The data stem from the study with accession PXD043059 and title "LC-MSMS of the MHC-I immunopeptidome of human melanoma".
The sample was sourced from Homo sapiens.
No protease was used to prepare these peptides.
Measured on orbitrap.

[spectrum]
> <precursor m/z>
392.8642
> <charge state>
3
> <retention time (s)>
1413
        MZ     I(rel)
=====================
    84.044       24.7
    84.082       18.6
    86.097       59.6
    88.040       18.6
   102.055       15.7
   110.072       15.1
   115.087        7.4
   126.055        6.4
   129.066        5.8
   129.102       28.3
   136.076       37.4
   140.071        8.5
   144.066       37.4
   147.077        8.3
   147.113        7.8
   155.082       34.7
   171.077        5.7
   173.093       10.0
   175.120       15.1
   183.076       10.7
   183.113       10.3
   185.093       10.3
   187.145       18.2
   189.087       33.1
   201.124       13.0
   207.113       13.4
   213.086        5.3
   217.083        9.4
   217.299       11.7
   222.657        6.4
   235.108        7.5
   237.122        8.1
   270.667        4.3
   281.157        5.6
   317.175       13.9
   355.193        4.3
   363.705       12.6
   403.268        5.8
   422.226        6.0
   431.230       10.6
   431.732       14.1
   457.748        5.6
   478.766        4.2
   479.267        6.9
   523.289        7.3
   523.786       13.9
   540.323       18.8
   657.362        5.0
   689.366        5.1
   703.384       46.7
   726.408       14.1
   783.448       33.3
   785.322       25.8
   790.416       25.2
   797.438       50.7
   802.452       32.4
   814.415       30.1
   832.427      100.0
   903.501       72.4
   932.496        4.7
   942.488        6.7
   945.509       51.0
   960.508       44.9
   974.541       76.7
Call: DTYAWHKQK (near certain)
Modifications: none
Chemical formula: C54H77N15O15
Calculated mass: 1175.5724 Da
Bonds covered: 6 of 8
Organism: Homo sapiens
Neutral mass: 1175.571 Da
Order taken from the database: D1-T2, K7-Q8
What each peak is: 84.044 [immonium Q-NH3], 84.082 [immonium K-NH3], 88.040 [a1], 110.072 [immonium H], 129.102 [y1-H2O], 136.076 [immonium Y], 147.113 [y1], 189.087 [a2], 217.083 [b2], 270.667 [y4++], 355.193 [y5-NH3++], 363.705 [y5++], 403.268 [y3], 540.323 [y4], 726.408 [y5], 797.438 [y6], 960.508 [y7]